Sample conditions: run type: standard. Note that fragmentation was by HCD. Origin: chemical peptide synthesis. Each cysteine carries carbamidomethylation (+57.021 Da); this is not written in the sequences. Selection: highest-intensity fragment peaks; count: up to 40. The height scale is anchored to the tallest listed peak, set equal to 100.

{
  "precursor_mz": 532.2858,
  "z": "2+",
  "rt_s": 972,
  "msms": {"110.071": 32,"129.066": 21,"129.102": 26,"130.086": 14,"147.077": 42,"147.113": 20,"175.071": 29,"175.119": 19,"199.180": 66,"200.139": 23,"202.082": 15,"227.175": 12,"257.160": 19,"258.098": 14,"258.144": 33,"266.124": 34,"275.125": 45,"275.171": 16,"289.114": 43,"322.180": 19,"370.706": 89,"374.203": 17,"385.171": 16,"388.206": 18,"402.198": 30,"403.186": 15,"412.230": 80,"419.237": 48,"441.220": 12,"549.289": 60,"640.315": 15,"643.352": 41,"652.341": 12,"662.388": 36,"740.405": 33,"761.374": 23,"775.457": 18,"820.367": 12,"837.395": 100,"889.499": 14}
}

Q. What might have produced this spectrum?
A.
- SSNLIHHQK (0.99)

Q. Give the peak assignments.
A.
147.113: y1
275.171: y2
412.230: y3
549.289: y4
775.457: y6
889.499: y7
175.071: b2
289.114: b3
402.198: b4
652.341: b6
129.102: y1-H2O
130.086: y1-NH3
257.160: y2-H2O
258.144: y2-NH3
385.171: b4-NH3
147.077: a2
374.203: a4
403.186: int(HHQ)
110.071: imm H

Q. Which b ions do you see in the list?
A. b2, b3, b4 and b6.

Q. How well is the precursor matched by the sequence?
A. The error is 0.0 ppm, given a calculated m/z of 532.2858.